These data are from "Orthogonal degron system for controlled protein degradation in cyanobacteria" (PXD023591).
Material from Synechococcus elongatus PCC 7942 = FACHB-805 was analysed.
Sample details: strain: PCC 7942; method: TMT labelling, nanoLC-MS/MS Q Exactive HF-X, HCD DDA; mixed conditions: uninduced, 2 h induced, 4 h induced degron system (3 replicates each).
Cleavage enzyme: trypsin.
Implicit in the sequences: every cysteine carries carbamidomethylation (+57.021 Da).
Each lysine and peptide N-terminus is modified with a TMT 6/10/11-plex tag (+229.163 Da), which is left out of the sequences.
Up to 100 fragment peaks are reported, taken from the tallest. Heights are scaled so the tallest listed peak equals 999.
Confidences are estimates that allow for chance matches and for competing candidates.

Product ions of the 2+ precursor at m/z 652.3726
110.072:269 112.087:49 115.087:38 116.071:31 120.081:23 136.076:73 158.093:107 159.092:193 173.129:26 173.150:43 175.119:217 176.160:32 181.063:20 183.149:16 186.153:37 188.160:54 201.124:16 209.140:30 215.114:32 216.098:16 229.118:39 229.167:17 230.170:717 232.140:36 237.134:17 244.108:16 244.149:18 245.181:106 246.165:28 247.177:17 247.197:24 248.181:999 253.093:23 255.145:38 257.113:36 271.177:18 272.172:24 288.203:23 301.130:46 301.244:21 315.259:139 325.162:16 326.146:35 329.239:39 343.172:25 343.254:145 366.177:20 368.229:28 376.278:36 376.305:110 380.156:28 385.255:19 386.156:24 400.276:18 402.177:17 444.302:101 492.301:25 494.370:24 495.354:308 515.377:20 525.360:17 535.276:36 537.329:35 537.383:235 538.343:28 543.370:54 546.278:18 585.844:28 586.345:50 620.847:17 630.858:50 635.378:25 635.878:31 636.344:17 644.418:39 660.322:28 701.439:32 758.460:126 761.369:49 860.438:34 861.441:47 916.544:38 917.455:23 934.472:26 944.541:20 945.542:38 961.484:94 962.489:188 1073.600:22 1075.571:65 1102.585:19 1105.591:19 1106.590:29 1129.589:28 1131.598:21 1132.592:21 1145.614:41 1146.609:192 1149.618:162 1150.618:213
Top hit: ITVTGGWQGR
Match confidence: 0.99
Next best: nothing close
Chemical formula: C55[13C]4H95N16[15N]O16 | Share of listed intensity explained: 34% | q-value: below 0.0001 | Protein match: YdbS-like PH domain-containing protein (Synpcc7942_1616, Q31MS3) | Organism: Synechococcus elongatus | Precursor neutral mass: 1302.731 Da
Fragment matches:
imm R-NH3 112.087
y1-NH3 158.093
imm W 159.092
y1 175.119
y2-NH3 215.114
int TGG 216.098
whole tag 230.170
y2 232.140
int GGW 301.130
a1 315.259
y3-NH3 343.172
b1 343.254
int TGGW 402.177
b2 444.302
a3 515.377
b3-H2O 525.360
b3 543.370
y4 546.278
b4 644.418
y6 660.322
b5 701.439
b6 758.460
y7 761.369
y8 860.438
a7 916.544
b7 944.541
y9 961.484